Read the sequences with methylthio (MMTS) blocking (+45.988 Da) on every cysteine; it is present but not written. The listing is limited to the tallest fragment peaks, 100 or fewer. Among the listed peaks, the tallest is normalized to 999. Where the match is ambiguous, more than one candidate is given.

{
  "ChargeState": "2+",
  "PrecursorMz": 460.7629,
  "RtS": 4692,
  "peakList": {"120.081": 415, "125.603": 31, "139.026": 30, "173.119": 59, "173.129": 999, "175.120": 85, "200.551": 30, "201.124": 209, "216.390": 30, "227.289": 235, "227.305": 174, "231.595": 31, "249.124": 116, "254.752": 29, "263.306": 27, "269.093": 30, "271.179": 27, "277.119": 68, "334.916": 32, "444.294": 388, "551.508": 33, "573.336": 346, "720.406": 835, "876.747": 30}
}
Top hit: SLFEGVLR 0.95
Formula: C42H69N11O12; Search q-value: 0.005; Residues the ladder does not order: S1-L2, G5-L7
Peaks accounted for: 120.081 F immonium | 173.129 a2 | 175.120 y1 | 201.124 b2 | 249.124 int(FE-28) | 271.179 y2-17 | 277.119 int(FE) | 444.294 y4 | 573.336 y5 | 720.406 y6

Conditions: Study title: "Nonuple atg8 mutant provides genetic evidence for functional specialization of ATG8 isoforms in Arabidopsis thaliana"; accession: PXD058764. The biological material was derived from Arabidopsis thaliana. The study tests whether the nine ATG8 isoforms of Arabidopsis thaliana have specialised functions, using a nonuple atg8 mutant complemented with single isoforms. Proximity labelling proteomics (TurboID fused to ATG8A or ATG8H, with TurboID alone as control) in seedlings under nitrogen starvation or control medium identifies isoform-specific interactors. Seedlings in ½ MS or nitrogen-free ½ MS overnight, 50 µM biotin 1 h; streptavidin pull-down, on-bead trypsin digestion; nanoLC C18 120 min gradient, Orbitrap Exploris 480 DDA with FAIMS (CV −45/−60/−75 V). The digesting enzyme was trypsin. How were the spectra acquired? On Orbitrap Exploris 480, using HCD.